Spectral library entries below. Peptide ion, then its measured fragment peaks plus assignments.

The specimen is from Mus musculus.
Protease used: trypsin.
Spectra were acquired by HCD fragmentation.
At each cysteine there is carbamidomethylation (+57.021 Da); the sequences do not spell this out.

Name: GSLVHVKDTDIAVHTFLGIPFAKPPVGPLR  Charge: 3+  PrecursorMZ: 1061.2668
mass_to_charge = 240.134, y = 55, label = b3-H2O
mass_to_charge = 258.144, y = 36, label = b3
mass_to_charge = 466.277, y = 45, label = a5
mass_to_charge = 494.271, y = 139, label = b5
mass_to_charge = 565.343, y = 39, label = a6
mass_to_charge = 589.854, y = 82, label = y11 2+
mass_to_charge = 593.339, y = 197, label = b6
mass_to_charge = 669.371, y = 35
mass_to_charge = 735.449, y = 276, label = y7
mass_to_charge = 736.894, y = 73, label = b14 2+
mass_to_charge = 778.414, y = 52, label = b15-H2O 2+
mass_to_charge = 787.419, y = 143, label = b15 2+
mass_to_charge = 851.946, y = 92, label = b16-H2O 2+
mass_to_charge = 860.952, y = 84, label = b16 2+
mass_to_charge = 863.547, y = 54, label = y8
mass_to_charge = 917.496, y = 123, label = b17 2+
mass_to_charge = 924.027, y = 53, label = y17 2+
mass_to_charge = 937.500, y = 54, label = b9
mass_to_charge = 942.536, y = 57
mass_to_charge = 946.006, y = 319, label = b18 2+
mass_to_charge = 988.550, y = 110
mass_to_charge = 993.543, y = 55, label = b19-H2O 2+
mass_to_charge = 1002.548, y = 268, label = b19 2+
mass_to_charge = 1052.028, y = 43
mass_to_charge = 1052.531, y = 101, label = b10
mass_to_charge = 1055.250, y = 66
mass_to_charge = 1178.703, y = 999, label = y11
mass_to_charge = 1224.184, y = 36, label = b23 2+
mass_to_charge = 1231.197, y = 52
mass_to_charge = 1236.660, y = 46, label = b12
mass_to_charge = 1291.797, y = 51, label = y12
mass_to_charge = 1295.230, y = 118, label = y24 2+
mass_to_charge = 1335.725, y = 135, label = b13
mass_to_charge = 1344.762, y = 78, label = y25 2+
mass_to_charge = 1348.809, y = 207, label = y13
mass_to_charge = 1413.295, y = 52, label = y26 2+
mass_to_charge = 1461.894, y = 85, label = y14
mass_to_charge = 1608.965, y = 79, label = y15
mass_to_charge = 1710.005, y = 62, label = y16
mass_to_charge = 2004.088, y = 41, label = b19
Assignment confidence: 0.99

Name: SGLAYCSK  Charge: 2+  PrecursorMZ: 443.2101
mass_to_charge = 70.066, y = 390
mass_to_charge = 72.081, y = 288
mass_to_charge = 84.045, y = 94
mass_to_charge = 84.081, y = 658, label = immonium K-NH3
mass_to_charge = 86.097, y = 999, label = immonium L/I
mass_to_charge = 101.071, y = 77
mass_to_charge = 102.055, y = 77
mass_to_charge = 110.071, y = 384
mass_to_charge = 112.087, y = 94
mass_to_charge = 120.081, y = 166
mass_to_charge = 127.086, y = 131
mass_to_charge = 129.102, y = 927, label = y1-H2O
mass_to_charge = 130.086, y = 423, label = y1-NH3
mass_to_charge = 136.076, y = 232, label = immonium Y
mass_to_charge = 143.118, y = 110
mass_to_charge = 147.113, y = 641, label = y1
mass_to_charge = 155.081, y = 185
mass_to_charge = 156.076, y = 73
mass_to_charge = 157.133, y = 133
mass_to_charge = 158.092, y = 140
mass_to_charge = 175.119, y = 454
mass_to_charge = 185.128, y = 88
mass_to_charge = 187.144, y = 162
mass_to_charge = 195.075, y = 127
mass_to_charge = 197.128, y = 71
mass_to_charge = 204.134, y = 138
mass_to_charge = 216.264, y = 101
mass_to_charge = 234.144, y = 157, label = y2
mass_to_charge = 239.094, y = 76
mass_to_charge = 258.144, y = 105, label = b3
mass_to_charge = 272.171, y = 177
mass_to_charge = 283.708, y = 69
mass_to_charge = 288.203, y = 364
mass_to_charge = 372.537, y = 100
mass_to_charge = 394.176, y = 73, label = y3
mass_to_charge = 401.713, y = 82
mass_to_charge = 416.887, y = 140
mass_to_charge = 417.547, y = 106
mass_to_charge = 597.260, y = 133
mass_to_charge = 628.271, y = 92, label = y5
Assignment confidence: 0.98